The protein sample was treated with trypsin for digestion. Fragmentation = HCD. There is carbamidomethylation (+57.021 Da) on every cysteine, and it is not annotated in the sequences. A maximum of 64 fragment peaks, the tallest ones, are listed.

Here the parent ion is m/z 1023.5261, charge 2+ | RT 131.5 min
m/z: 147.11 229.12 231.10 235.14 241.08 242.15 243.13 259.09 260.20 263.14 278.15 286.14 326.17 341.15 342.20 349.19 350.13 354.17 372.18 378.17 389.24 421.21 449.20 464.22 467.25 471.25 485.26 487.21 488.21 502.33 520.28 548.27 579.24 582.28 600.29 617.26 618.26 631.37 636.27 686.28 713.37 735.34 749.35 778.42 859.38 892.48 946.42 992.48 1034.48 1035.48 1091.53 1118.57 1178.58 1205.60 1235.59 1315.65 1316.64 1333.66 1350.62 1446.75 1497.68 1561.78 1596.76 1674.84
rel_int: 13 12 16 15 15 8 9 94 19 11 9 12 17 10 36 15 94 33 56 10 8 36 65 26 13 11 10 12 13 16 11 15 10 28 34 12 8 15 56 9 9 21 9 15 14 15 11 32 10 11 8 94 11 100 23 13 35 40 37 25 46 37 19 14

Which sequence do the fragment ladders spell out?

Given a precursor m/z of 1023.5261 and a charge of 2+, the neutral mass equals 2045.038 Da.

y ladder, read from the C-terminal end, beginning with water plus a proton (19.018):
y1 147.11: +128.09 = K
y2 260.20: +113.09 = L/I
y3 389.24: +129.04 = E
y4 502.33: +113.09 = L/I
y5 631.37: +129.04 = E
y6 778.42: +147.05 = F
y7 892.48: +114.06 = N
y9 1118.57: +226.09 = possibly E + P (order not shown)
y10 1205.60: +87.03 = S
y11 1333.66: +128.06 = Q
y12 1446.75: +113.09 = L/I
y13 1561.78: +115.03 = D
Gap from the last y ion to MH+: 484.26 = an unresolved gap

b series, N-terminal end first, starting from the mass of a proton (1.007):
b2 259.09: +258.08 = tentatively E + E
b3 372.18: +113.09 = L/I
b4 485.26: +113.08 = L/I
b5 600.29: +115.03 = D
b6 713.37: +113.08 = L/I

Result: <gap 258.08>LLDLQS<gap 226.09>NFELELK, incomplete where a mass is shown. L stands for leucine or isoleucine, which have the same mass.

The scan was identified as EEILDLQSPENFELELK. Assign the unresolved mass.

EE accounts for the 258.08 gap (calc. 258.085).
PE accounts for the 226.09 gap (calc. 226.095).
Peptide mass: 2045.020 Da (calculated).

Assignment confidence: probable
Fragment annotation:
147.11  y1 +K
260.20  y2 +L
389.24  y3 +E
502.33  y4 +L
631.37  y5 +E
778.42  y6 +F
892.48  y7 +N
1118.57  y9 +PE
1205.60  y10 +S
1333.66  y11 +Q
1446.75  y12 +L
1561.78  y13 +D
1674.84  y14 +L
259.09  b2 +EE
372.18  b3 +I
485.26  b4 +L
600.29  b5 +D
713.37  b6 +L
1315.65  y11-H2O
1316.64  y11-NH3
241.08  b2-H2O
354.17  b3-H2O
467.25  b4-H2O
582.28  b5-H2O
231.10  a2
229.12  int. LD
242.15  int. LQ
243.13  int. EI
341.15  int. PEN
342.20  int. ILD
471.25  int. EILD
488.21  int. PENF